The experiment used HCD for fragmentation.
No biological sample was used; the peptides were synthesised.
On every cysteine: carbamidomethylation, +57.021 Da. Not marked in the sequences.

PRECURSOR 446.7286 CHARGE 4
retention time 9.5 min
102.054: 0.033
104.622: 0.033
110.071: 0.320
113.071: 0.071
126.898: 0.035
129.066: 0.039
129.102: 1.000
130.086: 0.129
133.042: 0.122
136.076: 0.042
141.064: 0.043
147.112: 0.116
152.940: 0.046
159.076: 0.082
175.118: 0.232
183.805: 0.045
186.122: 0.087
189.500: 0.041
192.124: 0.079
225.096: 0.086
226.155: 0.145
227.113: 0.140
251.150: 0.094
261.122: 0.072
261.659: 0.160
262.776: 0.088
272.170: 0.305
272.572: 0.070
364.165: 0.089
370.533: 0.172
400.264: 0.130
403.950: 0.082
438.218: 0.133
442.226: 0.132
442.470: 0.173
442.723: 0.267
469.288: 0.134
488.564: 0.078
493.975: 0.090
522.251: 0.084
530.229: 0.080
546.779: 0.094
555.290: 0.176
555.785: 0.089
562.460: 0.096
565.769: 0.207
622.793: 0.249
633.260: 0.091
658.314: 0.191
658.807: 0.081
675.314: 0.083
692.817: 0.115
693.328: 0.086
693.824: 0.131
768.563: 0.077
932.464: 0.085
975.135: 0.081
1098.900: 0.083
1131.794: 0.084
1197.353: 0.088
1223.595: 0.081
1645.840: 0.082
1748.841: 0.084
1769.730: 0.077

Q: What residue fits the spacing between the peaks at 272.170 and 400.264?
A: The match is lysine (K): gap 128.094, residue mass 128.095.

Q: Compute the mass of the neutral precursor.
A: The expression (m/z − 1.00728) × 4 evaluates to 1782.885 Da.

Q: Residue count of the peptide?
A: Length: 15 residues.

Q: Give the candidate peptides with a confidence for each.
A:
#1 SRPKANSRPDCDKPR	confident

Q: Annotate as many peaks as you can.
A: 133.042 imm. C(cam), 175.118 y1, 192.124 y3-NH3++, 227.113 b2-NH3, 261.659 b5-H2O++, 272.170 y2, 370.533 b10+++, 400.264 y3, 442.226 precursor-H2O++++, 442.470 precursor-NH3++++, 442.723 precursor-NH3++++ isotope, 469.288 b4, 522.251 y8++, 546.779 b10-NH3++, 555.290 b10++, 565.769 y9++, 622.793 y10++, 658.314 y11++, 675.314 y5, 692.817 b12++